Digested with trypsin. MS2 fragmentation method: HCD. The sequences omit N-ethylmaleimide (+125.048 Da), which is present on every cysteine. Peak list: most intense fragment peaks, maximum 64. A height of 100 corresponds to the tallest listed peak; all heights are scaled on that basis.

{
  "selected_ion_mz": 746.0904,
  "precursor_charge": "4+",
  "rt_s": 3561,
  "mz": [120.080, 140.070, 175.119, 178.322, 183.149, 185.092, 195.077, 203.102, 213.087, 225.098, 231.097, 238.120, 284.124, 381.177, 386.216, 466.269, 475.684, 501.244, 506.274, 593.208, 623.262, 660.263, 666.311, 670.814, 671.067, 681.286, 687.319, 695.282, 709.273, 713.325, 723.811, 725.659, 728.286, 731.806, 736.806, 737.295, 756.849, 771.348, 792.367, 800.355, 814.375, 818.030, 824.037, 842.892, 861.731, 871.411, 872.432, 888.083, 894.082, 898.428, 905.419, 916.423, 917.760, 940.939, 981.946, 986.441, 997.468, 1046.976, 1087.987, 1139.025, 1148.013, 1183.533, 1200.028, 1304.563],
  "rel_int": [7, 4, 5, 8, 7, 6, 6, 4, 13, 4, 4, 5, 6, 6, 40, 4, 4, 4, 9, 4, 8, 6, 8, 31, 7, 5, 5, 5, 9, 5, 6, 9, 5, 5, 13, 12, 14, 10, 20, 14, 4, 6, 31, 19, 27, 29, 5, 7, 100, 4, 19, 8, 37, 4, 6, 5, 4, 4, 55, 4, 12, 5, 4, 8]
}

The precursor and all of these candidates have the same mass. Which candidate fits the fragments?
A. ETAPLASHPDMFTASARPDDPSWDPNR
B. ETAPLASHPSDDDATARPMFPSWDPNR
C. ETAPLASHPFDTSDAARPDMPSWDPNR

Answer: A (ETAPLASHPDMFTASARPDDPSWDPNR).

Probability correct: 0.99
Peak assignments:
  120.08 imm F
  175.12 y1
  185.09 int(PS)
  203.10 a2
  213.09 b2-H2O
  225.10 int(SH)
  231.10 b2
  284.12 b3-H2O
  381.18 b4-H2O
  386.22 y3
  501.24 y4
  506.27 int(PLASH)
  670.81 y24(4+)
  671.07 y24(4+) isotope
  687.32 y5
  713.33 y12(2+)
  725.66 y19(3+)
  756.85 y13(2+)
  771.35 y20(3+)
  792.37 y14(2+)
  800.36 y21(3+)
  814.38 b16(2+)
  824.04 y22(3+)
  842.89 y15(2+)
  861.73 y23(3+)
  871.41 y7
  894.08 y24(3+)
  916.42 y16(2+)
  917.76 y25(3+)
  940.94 b18(2+)
  981.95 y17(2+)
  986.44 y8
  1046.98 b20-H2O(2+)
  1087.99 y19(2+)
  1139.03 b22-H2O(2+)
  1148.01 b22(2+)
  1200.03 y21(2+)